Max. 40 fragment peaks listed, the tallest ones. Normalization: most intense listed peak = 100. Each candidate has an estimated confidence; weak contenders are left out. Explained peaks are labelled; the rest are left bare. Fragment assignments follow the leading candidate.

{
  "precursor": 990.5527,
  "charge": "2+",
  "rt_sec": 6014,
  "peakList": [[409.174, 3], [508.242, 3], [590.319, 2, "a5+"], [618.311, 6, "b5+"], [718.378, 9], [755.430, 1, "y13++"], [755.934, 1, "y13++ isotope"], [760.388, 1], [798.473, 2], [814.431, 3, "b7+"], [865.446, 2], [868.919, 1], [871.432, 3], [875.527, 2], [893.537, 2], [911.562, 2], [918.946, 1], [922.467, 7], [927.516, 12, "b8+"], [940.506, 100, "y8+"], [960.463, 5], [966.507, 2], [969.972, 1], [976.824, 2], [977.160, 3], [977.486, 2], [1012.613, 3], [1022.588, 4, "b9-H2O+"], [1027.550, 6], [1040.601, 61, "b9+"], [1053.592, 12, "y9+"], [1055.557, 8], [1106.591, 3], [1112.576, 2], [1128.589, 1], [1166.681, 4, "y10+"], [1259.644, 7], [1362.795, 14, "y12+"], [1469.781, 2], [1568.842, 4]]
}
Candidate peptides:
* ILEN(deam)FPVLLPPQ(deam)ESLIR - 85%
Modified residues: deamidation on N4 and deamidation on Q12
Calculated mass: 1979.0979 Da
Backbone bonds with an ion: 5 of 16
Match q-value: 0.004
Residues whose order the peaks leave open: I1-N4, P6-V7, P10-R17

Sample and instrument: The protease used was trypsin. Mass spectrometer: LTQ Orbitrap Velos. Fragmentation method: CID.